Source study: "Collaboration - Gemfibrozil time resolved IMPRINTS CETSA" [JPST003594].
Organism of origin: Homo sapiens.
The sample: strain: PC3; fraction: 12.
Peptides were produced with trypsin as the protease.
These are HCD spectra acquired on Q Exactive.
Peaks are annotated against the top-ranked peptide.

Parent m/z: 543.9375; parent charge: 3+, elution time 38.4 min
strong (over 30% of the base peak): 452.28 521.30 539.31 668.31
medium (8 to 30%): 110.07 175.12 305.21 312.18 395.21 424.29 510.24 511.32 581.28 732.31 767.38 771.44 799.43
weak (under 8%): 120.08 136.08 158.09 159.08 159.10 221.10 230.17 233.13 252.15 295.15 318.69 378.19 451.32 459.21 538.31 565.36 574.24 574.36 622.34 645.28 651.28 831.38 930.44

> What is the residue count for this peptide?
Peptide length = 11 residues.

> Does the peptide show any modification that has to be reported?
Yes, it carries a TMTpro tag on the N-terminus and oxidation on M9.

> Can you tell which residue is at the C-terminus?
Arginine, symbol R.

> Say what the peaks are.
imm(H) 110.07, imm(F) 120.08, imm(Y) 136.08, y1-NH3 158.09, int. SA 159.08, y1 175.12, y2-NH3 295.15, tag ion 305.21, y2 312.18, y3-CH4SO 395.21, a1 424.29, b1 452.28, y3 459.21, y4-CH4SO 510.24, a2 511.32, b2-H2O 521.30, b2 539.31, y4 574.24, y5-CH4SO 581.28, y5 645.28, y6-CH4SO 668.31, y6 732.31, y7-CH4SO 767.38, a4 771.44, b4 799.43, y7 831.38, y8-CH4SO 930.44

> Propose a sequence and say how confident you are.
1. [+304.2071]-FSPYVSADM[+15.9949]HR - 99%